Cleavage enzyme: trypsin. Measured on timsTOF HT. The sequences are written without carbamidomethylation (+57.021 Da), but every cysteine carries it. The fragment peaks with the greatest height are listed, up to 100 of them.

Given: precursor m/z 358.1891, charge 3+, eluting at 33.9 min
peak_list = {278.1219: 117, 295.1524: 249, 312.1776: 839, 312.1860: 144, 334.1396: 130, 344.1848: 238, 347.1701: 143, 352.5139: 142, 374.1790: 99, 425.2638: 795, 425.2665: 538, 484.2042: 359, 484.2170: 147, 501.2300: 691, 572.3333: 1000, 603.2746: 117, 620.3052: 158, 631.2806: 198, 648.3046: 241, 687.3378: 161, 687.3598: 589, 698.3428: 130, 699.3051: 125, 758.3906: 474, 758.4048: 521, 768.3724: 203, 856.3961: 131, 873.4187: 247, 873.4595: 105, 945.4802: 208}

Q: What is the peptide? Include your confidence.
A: {"KADADFLHR": "high"}

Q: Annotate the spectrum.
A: y2 312.1776 | y3 425.2638 | y4 572.3333 | y5 687.3598 | y5^2 344.1848 | y6 758.3906 | y7 873.4187 | b5 501.2300 | b6 648.3046 | y2-17 295.1524 | y7-17 856.3961 | b5-17 484.2042 | b6-17 631.2806 | a6 620.3052 | prec-17^3 352.5139 | int. ADF 334.1396